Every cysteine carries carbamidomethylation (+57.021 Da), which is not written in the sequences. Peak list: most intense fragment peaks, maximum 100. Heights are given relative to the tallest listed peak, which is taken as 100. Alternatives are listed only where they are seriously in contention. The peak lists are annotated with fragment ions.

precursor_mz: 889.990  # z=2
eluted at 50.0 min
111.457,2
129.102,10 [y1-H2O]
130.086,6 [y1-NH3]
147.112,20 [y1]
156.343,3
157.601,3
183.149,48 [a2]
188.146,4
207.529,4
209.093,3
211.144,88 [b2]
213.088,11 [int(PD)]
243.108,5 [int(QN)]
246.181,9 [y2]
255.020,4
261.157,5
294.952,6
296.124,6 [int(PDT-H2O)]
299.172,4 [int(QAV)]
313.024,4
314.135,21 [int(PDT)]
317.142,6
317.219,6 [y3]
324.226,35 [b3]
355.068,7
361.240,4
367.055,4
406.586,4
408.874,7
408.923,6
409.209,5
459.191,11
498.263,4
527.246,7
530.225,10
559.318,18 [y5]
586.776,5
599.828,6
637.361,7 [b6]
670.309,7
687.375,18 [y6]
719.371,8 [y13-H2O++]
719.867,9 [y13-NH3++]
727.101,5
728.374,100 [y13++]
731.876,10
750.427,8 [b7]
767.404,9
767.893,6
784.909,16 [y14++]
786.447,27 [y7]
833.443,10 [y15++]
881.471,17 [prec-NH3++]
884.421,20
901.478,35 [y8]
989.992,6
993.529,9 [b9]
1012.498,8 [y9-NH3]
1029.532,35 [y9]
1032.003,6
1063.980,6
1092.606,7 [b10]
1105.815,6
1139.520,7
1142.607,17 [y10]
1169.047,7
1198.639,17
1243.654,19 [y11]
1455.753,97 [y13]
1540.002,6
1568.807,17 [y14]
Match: LPLPDTIQDVQNQAVK (highly likely)
Mods: none
Molecular formula: C78H131N21O26
Monoisotopic mass: 1777.9574 Da
Backbone bonds with an ion: 13 of 15
Protein match: Solute carrier family 22 member 12 (SLC22A12, Q96S37)
Organism: Homo sapiens
Order not shown by the fragments: P4-D5, N12-Q13

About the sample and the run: Source organism: Homo sapiens. Frag. method: HCD.